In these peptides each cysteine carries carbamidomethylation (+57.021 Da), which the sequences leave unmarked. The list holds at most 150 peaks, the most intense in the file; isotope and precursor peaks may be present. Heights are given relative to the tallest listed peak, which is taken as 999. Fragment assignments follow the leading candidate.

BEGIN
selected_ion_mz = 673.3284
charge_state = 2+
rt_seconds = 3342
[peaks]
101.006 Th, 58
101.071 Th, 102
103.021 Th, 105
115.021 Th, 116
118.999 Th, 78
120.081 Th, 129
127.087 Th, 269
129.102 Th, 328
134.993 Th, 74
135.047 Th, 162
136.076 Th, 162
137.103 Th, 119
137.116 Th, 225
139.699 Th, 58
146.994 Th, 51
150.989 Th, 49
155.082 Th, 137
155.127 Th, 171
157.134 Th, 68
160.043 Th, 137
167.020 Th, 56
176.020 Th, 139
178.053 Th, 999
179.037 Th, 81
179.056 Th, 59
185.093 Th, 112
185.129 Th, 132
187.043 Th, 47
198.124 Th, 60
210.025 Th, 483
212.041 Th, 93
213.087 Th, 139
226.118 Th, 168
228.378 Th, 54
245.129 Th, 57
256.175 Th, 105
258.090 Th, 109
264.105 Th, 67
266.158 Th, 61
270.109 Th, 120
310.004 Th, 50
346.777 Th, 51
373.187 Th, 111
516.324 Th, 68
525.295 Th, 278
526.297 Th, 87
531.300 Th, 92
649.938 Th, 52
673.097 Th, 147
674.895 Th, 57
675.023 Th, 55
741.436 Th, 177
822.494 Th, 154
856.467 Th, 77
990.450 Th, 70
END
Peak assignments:
101.071: imm Q
120.081: imm F
127.087: a2
136.076: imm Y
137.116: y1-H2O
155.082: b2
155.127: y1
256.175: y2
270.109: b3
373.187: int. PQF
516.324: y4
741.436: y6
856.467: y7
Candidates:
1) GPDGYDPQFITK(+8), near certain
Calculated mass: 1344.6441 Da
Precursor mass error: -1.4 ppm
Explained intensity: 26%
Backbone bonds with an ion: 7 of 11
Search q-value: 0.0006
Observed mass: 1344.642 Da

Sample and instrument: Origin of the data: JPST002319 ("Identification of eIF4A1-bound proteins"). The sample was obtained from Homo sapiens. The digestion used trypsin. Mass spectrometer used: Q Exactive.